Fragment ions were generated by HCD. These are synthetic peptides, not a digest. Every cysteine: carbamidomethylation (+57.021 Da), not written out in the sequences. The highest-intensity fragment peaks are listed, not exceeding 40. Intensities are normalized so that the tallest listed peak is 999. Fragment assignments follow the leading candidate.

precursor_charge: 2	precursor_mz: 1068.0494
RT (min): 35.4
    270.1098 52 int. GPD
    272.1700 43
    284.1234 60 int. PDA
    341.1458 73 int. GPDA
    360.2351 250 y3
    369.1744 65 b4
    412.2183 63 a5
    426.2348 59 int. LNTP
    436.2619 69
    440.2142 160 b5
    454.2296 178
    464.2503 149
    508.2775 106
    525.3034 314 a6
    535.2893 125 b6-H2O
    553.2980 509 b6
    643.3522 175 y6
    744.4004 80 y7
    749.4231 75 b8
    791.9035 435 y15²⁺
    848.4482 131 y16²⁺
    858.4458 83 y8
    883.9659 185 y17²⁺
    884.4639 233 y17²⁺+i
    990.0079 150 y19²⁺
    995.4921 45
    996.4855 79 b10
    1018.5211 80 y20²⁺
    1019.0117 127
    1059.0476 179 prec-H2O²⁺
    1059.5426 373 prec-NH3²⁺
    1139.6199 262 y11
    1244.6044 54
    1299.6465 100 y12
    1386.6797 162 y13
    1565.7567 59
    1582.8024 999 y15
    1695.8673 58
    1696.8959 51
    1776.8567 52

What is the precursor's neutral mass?
2134.084 Da, from (m/z − 1.00728) × 2.

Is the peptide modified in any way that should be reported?
No modification to report.

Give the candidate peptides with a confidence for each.
VGPDALPVSCPALNTPADGRK
Confidence: 0.99
Close rivals: none close

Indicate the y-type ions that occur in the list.
y3, y6, y7, y8, y11, y12, y13, y15, y16, y17, y19 and y20.

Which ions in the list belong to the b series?
b4, b5, b6, b8 and b10.

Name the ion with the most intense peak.
m/z 1582.8024 is assigned as y15, that is, the last 15 residues (PVSCPALNTPADGRK), charge 1+.